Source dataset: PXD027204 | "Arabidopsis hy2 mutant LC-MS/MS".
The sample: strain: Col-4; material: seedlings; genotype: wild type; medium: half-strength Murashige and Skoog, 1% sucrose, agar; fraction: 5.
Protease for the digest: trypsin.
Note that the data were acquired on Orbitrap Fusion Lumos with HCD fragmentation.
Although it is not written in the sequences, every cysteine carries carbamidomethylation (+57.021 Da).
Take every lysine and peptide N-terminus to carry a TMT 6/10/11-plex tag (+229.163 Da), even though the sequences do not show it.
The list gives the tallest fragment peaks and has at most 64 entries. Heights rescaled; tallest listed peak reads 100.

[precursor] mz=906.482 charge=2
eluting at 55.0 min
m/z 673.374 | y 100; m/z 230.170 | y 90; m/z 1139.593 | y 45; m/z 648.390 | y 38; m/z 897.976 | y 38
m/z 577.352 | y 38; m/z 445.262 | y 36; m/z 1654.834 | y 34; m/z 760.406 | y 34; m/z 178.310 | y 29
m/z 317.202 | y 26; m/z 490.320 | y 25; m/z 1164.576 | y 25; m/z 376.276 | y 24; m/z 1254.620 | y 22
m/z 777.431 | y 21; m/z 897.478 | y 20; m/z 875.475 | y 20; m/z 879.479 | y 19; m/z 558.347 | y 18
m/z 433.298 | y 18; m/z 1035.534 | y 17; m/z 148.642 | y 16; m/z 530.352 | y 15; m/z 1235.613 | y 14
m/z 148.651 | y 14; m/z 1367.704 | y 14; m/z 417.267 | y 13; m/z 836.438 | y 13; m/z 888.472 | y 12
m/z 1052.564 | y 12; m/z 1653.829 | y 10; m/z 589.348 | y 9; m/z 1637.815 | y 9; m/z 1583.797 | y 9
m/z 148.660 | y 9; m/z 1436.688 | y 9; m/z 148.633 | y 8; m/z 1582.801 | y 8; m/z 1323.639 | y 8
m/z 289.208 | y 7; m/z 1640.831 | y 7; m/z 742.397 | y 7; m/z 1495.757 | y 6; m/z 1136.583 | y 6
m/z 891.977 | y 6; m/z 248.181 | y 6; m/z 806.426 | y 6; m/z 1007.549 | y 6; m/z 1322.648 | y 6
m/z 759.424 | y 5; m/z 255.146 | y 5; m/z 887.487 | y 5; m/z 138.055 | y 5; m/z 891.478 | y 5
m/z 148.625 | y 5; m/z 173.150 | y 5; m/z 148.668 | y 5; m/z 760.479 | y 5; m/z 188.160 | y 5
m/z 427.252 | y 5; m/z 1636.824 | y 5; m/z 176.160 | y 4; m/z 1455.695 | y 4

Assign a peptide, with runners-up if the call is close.
SQLN[Deamidated]SFQEASGGK
Posterior probability: 99%
Alternatives: n/a

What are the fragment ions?
230.170 (cleaved tag), 289.208 (a1), 317.202 (b1), 376.276 (y1), 417.267 (a2), 427.252 (b2-18), 433.298 (y2), 445.262 (b2), 490.320 (y3), 530.352 (a3), 558.347 (b3), 577.352 (y4), 648.390 (y5), 673.374 (b4), 742.397 (b5-18), 759.424 (y6-18), 760.406 (b5), 777.431 (y6), 887.487 (y7-18), 888.472 (y7-17), 897.478 (prec-18(2+)), 897.976 (prec-17(2+)), 1035.534 (b7), 1052.564 (y8), 1136.583 (a8), 1139.593 (y9), 1164.576 (b8), 1235.613 (b9), 1254.620 (y10), 1322.648 (b10), 1367.704 (y11), 1436.688 (b12), 1495.757 (y12)

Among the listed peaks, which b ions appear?
b1, b2, b3, b4, b5, b7, b8, b9, b10 and b12.

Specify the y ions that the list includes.
y1, y2, y3, y4, y5, y6, y8, y9, y10, y11 and y12.

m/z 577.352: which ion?
It is y4 at m/z 577.352: the last 4 residues (SGGK), charge 1+.